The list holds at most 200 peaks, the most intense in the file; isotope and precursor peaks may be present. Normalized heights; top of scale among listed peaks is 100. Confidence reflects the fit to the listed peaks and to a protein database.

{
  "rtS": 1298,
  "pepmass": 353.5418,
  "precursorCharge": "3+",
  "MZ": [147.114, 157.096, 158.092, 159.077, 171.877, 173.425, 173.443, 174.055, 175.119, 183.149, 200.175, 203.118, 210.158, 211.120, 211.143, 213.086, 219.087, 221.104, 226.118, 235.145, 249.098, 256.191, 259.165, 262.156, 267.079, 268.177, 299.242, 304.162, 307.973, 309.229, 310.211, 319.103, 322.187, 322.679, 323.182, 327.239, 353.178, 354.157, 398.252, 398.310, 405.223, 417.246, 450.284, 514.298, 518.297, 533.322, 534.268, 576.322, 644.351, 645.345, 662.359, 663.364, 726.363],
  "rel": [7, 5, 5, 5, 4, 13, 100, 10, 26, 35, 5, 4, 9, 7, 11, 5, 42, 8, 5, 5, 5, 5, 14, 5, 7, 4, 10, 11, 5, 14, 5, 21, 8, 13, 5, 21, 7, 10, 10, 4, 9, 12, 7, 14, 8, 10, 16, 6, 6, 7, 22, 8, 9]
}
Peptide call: [Acetyl]-ARKFPLER
Probability correct: 0.65
Other possibilities: ARK[Acetyl]FPLER (0.30)
Positional isomers that this scan does not fully resolve.
From protein: Elongation factor G (fusA, Q18CF4) | Location: 2-9 | Organism: Clostridioides difficile | Neutral mass: 1057.604 Da
Fragment annotation, assuming the first:
175.119	y1
304.162	y2
417.246	y3
514.298	y4
398.252	b3
158.092	y1-NH3
322.187	y5-H2O(2+)

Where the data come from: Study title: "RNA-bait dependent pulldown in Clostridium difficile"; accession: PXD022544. Material from Clostridioides difficile 630 was analysed. The sample: strain: 630; material: cell lysate; extract: RNA-bait pull-down eluate (streptavidin beads). Protease for the digest: trypsin. MS2 spectra: HCD, acquired on Orbitrap Fusion.